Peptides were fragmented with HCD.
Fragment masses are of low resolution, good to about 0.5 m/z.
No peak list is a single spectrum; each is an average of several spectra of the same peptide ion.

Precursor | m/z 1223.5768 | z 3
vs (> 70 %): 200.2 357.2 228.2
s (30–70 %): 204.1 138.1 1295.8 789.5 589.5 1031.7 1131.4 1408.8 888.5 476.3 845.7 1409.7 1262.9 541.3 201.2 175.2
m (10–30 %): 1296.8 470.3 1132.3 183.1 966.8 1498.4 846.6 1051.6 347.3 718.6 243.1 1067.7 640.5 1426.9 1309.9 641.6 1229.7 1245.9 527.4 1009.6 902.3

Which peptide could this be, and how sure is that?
{"NIEIAVMTHEDGLHELEEAEIDEYVAEIEAEK": "near certain"}

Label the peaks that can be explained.
a2 = 200.2, b2 = 228.2, y3 = 347.3, b3 = 357.2, b4 = 470.3, y4 = 476.3, b5 = 541.3, y5 = 589.5, b6 = 640.5, y6 = 718.6, y7 = 789.5, b15++ = 845.7, y8 = 888.5, b16++ = 902.3, b17++ = 966.8, b9 = 1009.6, y9 = 1051.6, b20++ = 1131.4, y11 = 1295.8, y11 isotope = 1296.8, b23++ = 1309.9, y12 = 1408.8, y12 isotope = 1409.7

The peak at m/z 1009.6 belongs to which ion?
The peak at m/z 1009.6 is b9: the first 9 residues (NIEIAVMTH), charge 1+.